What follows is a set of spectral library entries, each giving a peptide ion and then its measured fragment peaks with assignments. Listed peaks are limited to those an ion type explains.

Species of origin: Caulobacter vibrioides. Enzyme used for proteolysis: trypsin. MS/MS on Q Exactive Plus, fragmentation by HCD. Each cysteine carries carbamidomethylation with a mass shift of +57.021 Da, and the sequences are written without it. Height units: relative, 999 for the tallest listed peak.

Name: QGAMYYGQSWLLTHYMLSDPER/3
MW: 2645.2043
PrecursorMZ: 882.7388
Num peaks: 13
186.0873 180 b2
240.0972 92 b3-NH3
257.1234 394 b3
371.1393 389 b4-NH3
401.2139 999 y3
847.3943 183 y7
966.9742 191 y16²⁺
1010.4620 216 y8
1048.5007 263 y17²⁺
1130.0333 82 y18²⁺
1147.5192 176 y9
1248.5574 197 y10
1361.6545 189 y11
Probability correct: 0.99

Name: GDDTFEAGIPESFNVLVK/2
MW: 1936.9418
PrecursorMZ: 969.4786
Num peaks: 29
147.1124 50 y1
217.0810 24 int. DT
221.1281 47 int. TF-CO
246.1808 22 y2
249.1228 64 int. TF
277.1177 89 int. FE
288.0822 33 b3
314.1344 40 int. PES
348.1550 48 int. FEA
359.2654 52 y3
371.1192 84 b4-H2O
378.1663 23 int. TFE
389.1292 76 b4
458.3347 41 y4
518.1850 50 b5-H2O
536.1985 39 b5
572.3771 57 y5
575.2452 62 int. PESFN
647.2308 40 b6-H2O
674.3167 168 int. PESFNV
775.2940 87 b8-H2O
793.2980 105 b8
806.4741 56 y7
888.3748 48 b9-H2O
1032.5720 999 y9
1145.6608 45 y10
1202.6721 197 y11
1273.7178 112 y12
1402.7521 80 y13
Probability correct: 0.99

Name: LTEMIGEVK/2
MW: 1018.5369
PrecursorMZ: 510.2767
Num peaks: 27
72.0816 106 immonium V
74.0610 31 immonium T
84.0451 32 immonium E-H2O
84.0815 103 immonium K-NH3
86.0970 999 immonium L/I
102.0554 76 immonium E
129.1022 107 y1-H2O
130.0861 23 y1-NH3
147.1127 74 y1
159.0771 22 int. GE-CO
187.0713 24 int. GE
187.1439 236 a2
197.1286 118 b2-H2O
203.1021 26 int. TE-CO
215.1389 106 b2
228.1689 20 y2-H2O
231.0984 31 int. TE
246.1809 110 y2
300.1565 29 int. IGE
326.1714 26 b3-H2O
362.1380 24 int. TEM
432.2449 95 y4
545.3317 89 y5
676.3708 100 y6
787.3963 27 y7-H2O
805.4159 122 y7
906.4581 79 y8
Probability correct: 0.99

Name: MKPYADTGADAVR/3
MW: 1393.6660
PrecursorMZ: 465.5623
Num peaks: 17
101.0715 114 int. GA-CO
104.0531 281 immonium M
129.0660 106 int. GA
136.0760 147 immonium Y
159.0765 124 int. TG
175.1191 391 y1
233.1283 341 int. PY-CO
261.1228 138 int. PY
274.1876 113 y2
332.1612 118 int. PYA
345.2249 671 y3
447.1880 395 int. PYAD
460.2516 999 y4
531.2906 473 y5
588.3080 733 y6
689.3580 179 y7
857.4148 113 y9-H2O
Probability correct: 0.98